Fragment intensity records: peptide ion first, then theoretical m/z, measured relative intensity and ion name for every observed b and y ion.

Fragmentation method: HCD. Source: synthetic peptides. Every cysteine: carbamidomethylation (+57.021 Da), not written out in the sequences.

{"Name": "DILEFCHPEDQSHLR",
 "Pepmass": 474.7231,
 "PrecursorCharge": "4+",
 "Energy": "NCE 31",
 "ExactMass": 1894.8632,
 "peak_list": [[175.12, 30, "y1"], [213.13, 5, "y3(2+)"], [229.12, 45, "b2"], [288.20, 15, "y2"], [320.68, 4, "y5(2+)"], [373.52, 5, "y9(3+)"], [378.19, 11, "y6(2+)"], [425.26, 12, "y3"], [426.86, 8, "y10(3+)"], [475.88, 24, "y11(3+)"], [491.24, 65, "y8(2+)"], [512.29, 20, "y4"], [556.59, 9, "y13(3+)"], [559.77, 52, "y9(2+)"], [594.29, 3, "y14(3+)"], [639.79, 22, "y10(2+)"], [640.35, 9, "y5"], [755.38, 13, "y6"], [777.84, 64, "y12(2+)"], [778.34, 33, "b6"], [884.42, 10, "y7"], [981.47, 100, "y8"], [1118.53, 12, "y9"]]}

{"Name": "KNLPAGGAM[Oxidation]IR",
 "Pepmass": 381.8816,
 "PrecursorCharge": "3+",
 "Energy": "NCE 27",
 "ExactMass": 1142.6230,
 "peak_list": [[175.12, 18, "y1"], [218.12, 4, "y3(2+)"], [227.14, 22, "b4(2+)"], [243.15, 4, "b2"], [253.64, 15, "y4(2+)"], [262.66, 5, "b5(2+)"], [282.15, 13, "y5(2+)"], [288.20, 22, "y2"], [291.17, 4, "b6(2+)"], [310.66, 9, "y6(2+)"], [319.68, 3, "b7(2+)"], [346.18, 1, "y7(2+)"], [355.20, 1, "b8(2+)"], [356.23, 100, "b3"], [394.71, 7, "y8(2+)"], [435.24, 44, "y3"], [453.28, 35, "b4"], [506.28, 24, "y4"], [524.32, 16, "b5"], [563.30, 27, "y5"], [581.34, 8, "b6"], [620.32, 75, "y6"], [638.36, 11, "b7"], [691.36, 16, "y7"], [709.40, 3, "b8"], [788.41, 1, "y8"]]}

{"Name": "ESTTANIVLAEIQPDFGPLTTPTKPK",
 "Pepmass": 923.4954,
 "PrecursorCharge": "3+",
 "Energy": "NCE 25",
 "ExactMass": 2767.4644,
 "peak_list": [[217.08, 6, "b2"], [244.17, 9, "y2"], [318.13, 2, "b3"], [419.18, 2, "b4"], [490.21, 4, "b5"], [491.80, 3, "y9(2+)"], [520.31, 3, "y10(2+)"], [570.36, 11, "y5"], [593.85, 6, "y11(2+)"], [604.26, 5, "b6"], [651.36, 2, "y12(2+)"], [671.41, 4, "y6"], [699.89, 34, "y13(2+)"], [717.34, 12, "b7"], [763.91, 10, "y14(2+)"], [772.46, 4, "y7"], [816.41, 7, "b8"], [820.46, 9, "y15(2+)"], [884.98, 20, "y16(2+)"], [920.50, 41, "y17(2+)"], [929.49, 4, "b9"], [977.04, 58, "y18(2+)"], [982.59, 7, "y9"], [1000.53, 3, "b10"], [1026.57, 100, "y19(2+)"], [1039.61, 7, "y10"], [1083.11, 22, "y20(2+)"], [1129.57, 3, "b11"], [1140.14, 43, "y21(2+)"], [1175.65, 21, "y22(2+)"], [1186.68, 6, "y11"], [1226.18, 15, "y23(2+)"], [1276.70, 11, "y24(2+)"], [1301.71, 2, "y12"], [1398.76, 36, "y13"], [1526.82, 6, "y14"]]}

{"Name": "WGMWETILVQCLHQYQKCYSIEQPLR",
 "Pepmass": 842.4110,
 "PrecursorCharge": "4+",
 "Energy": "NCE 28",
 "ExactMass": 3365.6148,
 "peak_list": [[175.12, 9, "y1"], [244.11, 100, "b2"], [257.16, 3, "y4(2+)"], [375.15, 53, "b3"], [385.26, 18, "y3"], [513.31, 17, "y4"], [561.23, 11, "b4"], [583.29, 7, "y9(2+)"], [617.31, 3, "y14(3+)"], [642.36, 26, "y5"], [647.33, 11, "y10(2+)"], [690.27, 13, "b5"], [708.34, 9, "y16(3+)"], [711.36, 6, "y11(2+)"], [751.03, 12, "y17(3+)"], [755.44, 11, "y6"], [784.05, 33, "y18(3+)"], [791.32, 4, "b6"], [792.90, 8, "y12(2+)"], [821.75, 65, "y19(3+)"], [856.92, 15, "y13(2+)"], [859.44, 43, "y20(3+)"], [893.12, 70, "y21(3+)"], [904.40, 10, "b7"], [925.45, 20, "y14(2+)"], [936.14, 66, "y22(3+)"], [982.00, 11, "y15(2+)"], [998.17, 56, "y23(3+)"], [1005.54, 25, "y8"], [1017.49, 5, "b8"], [1041.85, 27, "y24(3+)"], [1060.85, 20, "y25(3+)"], [1126.04, 34, "y17(2+)"], [1165.57, 17, "y9"], [1175.58, 41, "y18(2+)"], [1232.12, 33, "y19(2+)"], [1288.66, 14, "y20(2+)"], [1293.66, 4, "y10"], [1339.18, 15, "y21(2+)"], [1403.70, 8, "y22(2+)"]]}

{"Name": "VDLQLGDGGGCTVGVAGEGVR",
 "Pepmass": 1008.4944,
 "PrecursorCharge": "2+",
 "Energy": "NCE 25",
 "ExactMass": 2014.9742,
 "peak_list": [[175.12, 15, "y1"], [215.10, 7, "b2"], [274.19, 3, "y2"], [328.19, 28, "b3"], [331.21, 30, "y3"], [456.25, 50, "b4"], [460.25, 4, "y4"], [517.27, 54, "y5"], [569.33, 43, "b5"], [588.31, 85, "y6"], [626.35, 9, "b6"], [687.38, 9, "y7"], [724.33, 5, "y16(2+)"], [741.38, 14, "b7"], [744.40, 99, "y8"], [780.88, 23, "y17(2+)"], [798.40, 7, "b8"], [843.47, 19, "y9"], [844.90, 22, "y18(2+)"], [855.42, 5, "b9"], [901.45, 11, "y19(2+)"], [944.52, 23, "y10"], [1104.55, 15, "y11"], [1161.57, 23, "y12"], [1173.52, 7, "b12"], [1218.59, 22, "y13"], [1272.59, 9, "b13"], [1275.61, 47, "y14"], [1390.64, 24, "y15"], [1428.68, 10, "b15"], [1447.66, 100, "y16"], [1560.74, 45, "y17"]]}

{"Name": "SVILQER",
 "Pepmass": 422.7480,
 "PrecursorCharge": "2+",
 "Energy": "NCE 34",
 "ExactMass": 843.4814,
 "peak_list": [[175.12, 21, "y1"], [187.11, 32, "b2"], [300.19, 4, "b3"], [304.16, 6, "y2"], [329.70, 1, "y5(2+)"], [432.22, 33, "y3"], [545.30, 71, "y4"], [658.39, 100, "y5"], [757.46, 1, "y6"]]}

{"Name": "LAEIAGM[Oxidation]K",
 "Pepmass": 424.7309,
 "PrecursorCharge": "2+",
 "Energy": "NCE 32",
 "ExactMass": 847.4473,
 "peak_list": [[147.11, 15, "y1"], [185.13, 100, "b2"], [211.61, 4, "y4(2+)"], [268.15, 2, "y5(2+)"], [294.15, 18, "y2"], [314.17, 41, "b3"], [351.17, 61, "y3"], [422.21, 92, "y4"], [427.26, 1, "b4"], [535.29, 49, "y5"], [664.33, 53, "y6"], [702.35, 1, "b7"], [735.37, 48, "y7"]]}

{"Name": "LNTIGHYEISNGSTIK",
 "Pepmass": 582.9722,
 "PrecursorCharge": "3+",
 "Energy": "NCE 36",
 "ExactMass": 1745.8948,
 "peak_list": [[147.11, 53, "y1"], [228.13, 64, "b2"], [260.20, 30, "y2"], [310.17, 3, "y6(2+)"], [329.18, 16, "b3"], [361.24, 21, "y3"], [448.28, 13, "y4"], [505.30, 33, "y5"], [619.34, 39, "y6"], [624.81, 37, "y11(2+)"], [653.33, 39, "y12(2+)"], [706.37, 100, "y7"], [709.87, 12, "y13(2+)"], [760.39, 19, "y14(2+)"], [799.41, 5, "b7"], [817.41, 16, "y15(2+)"], [819.46, 52, "y8"], [928.45, 17, "b8"], [948.50, 61, "y9"], [1111.56, 88, "y10"], [1248.62, 9, "y11"], [1305.64, 28, "y12"], [1418.73, 3, "y13"]]}

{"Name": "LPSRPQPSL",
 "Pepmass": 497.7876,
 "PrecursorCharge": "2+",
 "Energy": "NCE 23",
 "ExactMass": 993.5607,
 "peak_list": [[132.10, 9, "y1"], [211.14, 7, "b2"], [219.13, 5, "y2"], [298.18, 5, "b3"], [316.19, 38, "y3"], [340.20, 7, "b6(2+)"], [388.72, 9, "b7(2+)"], [432.24, 39, "b8(2+)"], [441.25, 100, "y8(2+)"], [454.28, 8, "b4"], [541.30, 5, "y5"], [679.39, 49, "b6"], [784.43, 26, "y7"], [863.47, 4, "b8"], [881.48, 27, "y8"]]}

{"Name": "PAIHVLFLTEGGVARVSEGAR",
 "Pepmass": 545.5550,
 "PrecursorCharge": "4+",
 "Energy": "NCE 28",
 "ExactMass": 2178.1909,
 "peak_list": [[169.10, 3, "b2"], [175.12, 2, "y1"], [210.12, 1, "b4(2+)"], [259.66, 7, "b5(2+)"], [282.18, 1, "b3"], [303.18, 3, "y3"], [316.20, 15, "b6(2+)"], [389.73, 21, "b7(2+)"], [419.24, 14, "b4"], [423.23, 6, "y8(2+)"], [430.22, 4, "y13(3+)"], [432.22, 1, "y4"], [446.28, 5, "b8(2+)"], [467.92, 1, "y14(3+)"], [472.77, 2, "y9(2+)"], [496.80, 6, "b9(2+)"], [501.28, 15, "y10(2+)"], [516.94, 1, "y15(3+)"], [518.31, 18, "b5"], [529.79, 84, "y11(2+)"], [561.32, 2, "b10(2+)"], [589.83, 1, "b11(2+)"], [594.31, 59, "y12(2+)"], [618.32, 1, "y6"], [631.39, 18, "b6"], [633.35, 1, "y18(3+)"], [644.83, 100, "y13(2+)"], [694.72, 2, "y20(3+)"], [701.38, 28, "y14(2+)"], [774.91, 34, "y15(2+)"], [778.46, 28, "b7"], [831.45, 5, "y16(2+)"], [880.99, 2, "y17(2+)"], [891.55, 10, "b8"], [992.59, 2, "b9"]]}

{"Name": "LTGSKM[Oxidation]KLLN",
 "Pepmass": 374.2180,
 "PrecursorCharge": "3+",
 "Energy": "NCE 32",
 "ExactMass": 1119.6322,
 "peak_list": [[133.06, 100, "y1"], [215.14, 24, "b2"], [246.14, 52, "y2"], [381.71, 58, "b7(2+)"], [438.25, 37, "b8(2+)"], [453.76, 27, "y8(2+)"], [487.32, 29, "y4"], [504.28, 58, "y9(2+)"], [634.36, 28, "y5"], [762.42, 55, "b7"]]}

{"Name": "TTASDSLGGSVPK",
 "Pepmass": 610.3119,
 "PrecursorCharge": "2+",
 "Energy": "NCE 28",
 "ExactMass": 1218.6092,
 "peak_list": [[147.11, 23, "y1"], [203.10, 52, "b2"], [244.17, 76, "y2"], [343.23, 7, "y3"], [544.31, 41, "y6"], [657.39, 17, "y7"], [744.43, 27, "y8"], [859.45, 31, "y9"], [946.48, 53, "y10"], [1017.52, 100, "y11"]]}